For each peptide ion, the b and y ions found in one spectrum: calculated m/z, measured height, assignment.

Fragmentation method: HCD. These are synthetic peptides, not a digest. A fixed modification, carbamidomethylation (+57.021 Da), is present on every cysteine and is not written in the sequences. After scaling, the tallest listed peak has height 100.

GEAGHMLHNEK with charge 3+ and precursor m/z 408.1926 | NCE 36
x:147.1128; relInt:55.7; id:y1 | x:187.0713; relInt:100.0; id:b2
x:258.1085; relInt:3.0; id:b3 | x:264.1323; relInt:9.6; id:y4^2
x:276.1554; relInt:26.0; id:y2 | x:320.6743; relInt:2.3; id:y5^2
x:386.1945; relInt:5.6; id:y6^2 | x:390.1983; relInt:86.1; id:y3
x:452.1888; relInt:3.2; id:b5 | x:454.7240; relInt:33.6; id:y7^2
x:474.2112; relInt:5.5; id:b9^2 | x:483.2347; relInt:15.3; id:y8^2
x:518.7533; relInt:6.8; id:y9^2 | x:527.2573; relInt:74.5; id:y4
x:583.2293; relInt:3.7; id:b6 | x:640.3413; relInt:41.8; id:y5
x:771.3818; relInt:53.0; id:y6

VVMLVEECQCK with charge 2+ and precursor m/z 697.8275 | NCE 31
x:147.1128; relInt:4.1; id:y1 | x:199.1441; relInt:91.3; id:b2
x:307.1435; relInt:22.2; id:y2 | x:330.1846; relInt:50.0; id:b3
x:435.2020; relInt:7.8; id:y3 | x:443.2686; relInt:20.7; id:b4
x:476.6968; relInt:2.7; id:y7^2 | x:533.2388; relInt:3.0; id:y8^2
x:542.3371; relInt:2.6; id:b5 | x:595.2327; relInt:31.7; id:y4
x:598.7590; relInt:1.1; id:y9^2 | x:724.2753; relInt:34.1; id:y5
x:853.3179; relInt:86.6; id:y6 | x:952.3863; relInt:100.0; id:y7
x:1065.4703; relInt:52.1; id:y8 | x:1196.5109; relInt:57.9; id:y9
x:1295.5792; relInt:4.4; id:y10

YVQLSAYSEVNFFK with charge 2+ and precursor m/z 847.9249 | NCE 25
x:147.1128; relInt:4.4; id:y1 | x:263.1390; relInt:24.2; id:b2
x:294.1812; relInt:9.1; id:y2 | x:391.1976; relInt:85.6; id:b3
x:441.2496; relInt:6.6; id:y3 | x:504.2816; relInt:20.4; id:b4
x:517.2531; relInt:1.7; id:y8^2 | x:555.2925; relInt:15.6; id:y4
x:591.3137; relInt:11.0; id:b5 | x:596.2877; relInt:0.3; id:y10^2
x:652.8297; relInt:0.5; id:y11^2 | x:654.3610; relInt:8.4; id:y5
x:662.3508; relInt:7.8; id:b6 | x:716.8590; relInt:24.5; id:y12^2
x:766.3932; relInt:2.9; id:y13^2 | x:783.4036; relInt:11.1; id:y6
x:825.4141; relInt:5.9; id:b7 | x:870.4356; relInt:41.3; id:y7
x:912.4462; relInt:1.8; id:b8 | x:1033.4989; relInt:59.7; id:y8
x:1041.4888; relInt:1.0; id:b9 | x:1104.5360; relInt:50.5; id:y9
x:1140.5571; relInt:2.0; id:b10 | x:1191.5681; relInt:100.0; id:y10
x:1254.6001; relInt:1.2; id:b11 | x:1304.6521; relInt:51.5; id:y11
x:1401.6685; relInt:1.6; id:b12 | x:1432.7107; relInt:19.8; id:y12
x:1531.7792; relInt:0.7; id:y13 | x:1548.7369; relInt:0.5; id:b13